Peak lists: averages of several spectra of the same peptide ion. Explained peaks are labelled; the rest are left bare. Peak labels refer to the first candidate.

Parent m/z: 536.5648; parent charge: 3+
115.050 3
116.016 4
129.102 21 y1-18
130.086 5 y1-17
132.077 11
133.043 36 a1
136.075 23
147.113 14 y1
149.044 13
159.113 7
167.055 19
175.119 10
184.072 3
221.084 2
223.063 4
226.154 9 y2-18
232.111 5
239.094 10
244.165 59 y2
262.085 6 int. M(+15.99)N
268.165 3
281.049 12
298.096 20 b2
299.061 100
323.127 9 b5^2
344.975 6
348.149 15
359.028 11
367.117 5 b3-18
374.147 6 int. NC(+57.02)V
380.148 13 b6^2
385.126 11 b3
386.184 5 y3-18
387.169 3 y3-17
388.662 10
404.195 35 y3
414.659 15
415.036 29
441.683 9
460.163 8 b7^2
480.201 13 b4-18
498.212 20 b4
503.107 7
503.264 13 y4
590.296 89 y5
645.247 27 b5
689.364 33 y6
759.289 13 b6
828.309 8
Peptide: C(+57.02)HSIM(+15.99)NC(+57.02)VSVC(+57.02)PK
How sure: 0.99
Modified residues: carbamidomethylation on C1, oxidation on M5, carbamidomethylation on C7 and carbamidomethylation on C11
Share of listed intensity explained: 58%
Backbone bonds with an ion: 11 of 12
From protein: Succinate dehydrogenase iron-sulfur subunit (sdhB, P07014)
Organism: Escherichia coli
Residues whose order the peaks leave open: C1-H2

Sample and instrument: The analysed material came from Escherichia coli. Fragmentation was done with HCD.